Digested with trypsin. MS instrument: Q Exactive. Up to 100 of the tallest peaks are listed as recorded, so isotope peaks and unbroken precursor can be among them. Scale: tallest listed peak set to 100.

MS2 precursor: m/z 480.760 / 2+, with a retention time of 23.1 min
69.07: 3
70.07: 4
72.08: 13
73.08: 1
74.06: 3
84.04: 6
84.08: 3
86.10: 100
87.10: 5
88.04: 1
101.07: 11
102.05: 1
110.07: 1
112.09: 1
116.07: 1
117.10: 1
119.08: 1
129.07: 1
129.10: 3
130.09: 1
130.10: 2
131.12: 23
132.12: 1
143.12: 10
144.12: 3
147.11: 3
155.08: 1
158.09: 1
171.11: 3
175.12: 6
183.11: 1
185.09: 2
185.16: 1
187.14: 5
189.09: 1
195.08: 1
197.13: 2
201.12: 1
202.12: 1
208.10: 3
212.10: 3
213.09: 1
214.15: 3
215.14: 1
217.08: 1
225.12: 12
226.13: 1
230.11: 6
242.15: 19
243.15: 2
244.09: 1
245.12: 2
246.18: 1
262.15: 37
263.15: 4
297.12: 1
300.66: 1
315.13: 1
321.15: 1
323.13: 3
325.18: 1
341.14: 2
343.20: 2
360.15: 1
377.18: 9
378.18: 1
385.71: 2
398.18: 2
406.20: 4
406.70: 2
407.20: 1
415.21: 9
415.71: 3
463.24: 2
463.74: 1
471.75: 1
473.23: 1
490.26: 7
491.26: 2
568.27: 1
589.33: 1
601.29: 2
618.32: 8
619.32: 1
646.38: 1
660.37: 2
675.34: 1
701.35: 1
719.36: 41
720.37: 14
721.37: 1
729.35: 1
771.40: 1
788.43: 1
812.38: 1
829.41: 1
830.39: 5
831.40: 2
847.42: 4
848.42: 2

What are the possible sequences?
1. IQTQIDSR, probability 99%

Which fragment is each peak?
  74.06 T immonium
  84.04 Q-NH3 immonium
  86.10 L/I immonium
  87.10 L/I immonium 13C
  88.04 D immonium
  101.07 Q immonium
  112.09 R-NH3 immonium
  158.09 y1-NH3
  175.12 y1
  202.12 int(QT-CO)
  212.10 int(QT-H2O)
  214.15 a2
  225.12 b2-NH3
  226.13 b2-NH3 13C
  230.11 int(QT)
  242.15 b2
  243.15 b2 13C
  245.12 y2-NH3
  262.15 y2
  263.15 y2 13C
  300.66 y5-H2O++
  325.18 b3-H2O
  343.20 b3
  360.15 y3-NH3
  377.18 y3
  378.18 y3 13C
  415.21 y7-H2O++
  415.71 y7-H2O++ 13C
  471.75 prec-H2O++
  473.23 y4-NH3
  490.26 y4
  491.26 y4 13C
  601.29 y5-NH3
  618.32 y5
  619.32 y5 13C
  701.35 y6-H2O
  719.36 y6
  720.37 y6 13C
  721.37 y6 13C2
  829.41 y7-H2O
  830.39 y7-NH3
  831.40 y7-NH3 13C
  847.42 y7
  848.42 y7 13C

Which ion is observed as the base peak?
Identity of m/z 86.10: L/I immonium - the immonium ion of leucine or isoleucine.

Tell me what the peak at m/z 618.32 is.
m/z: 618.32 | Ion: y5 | Description: the last 5 residues (QIDSR), charge 1+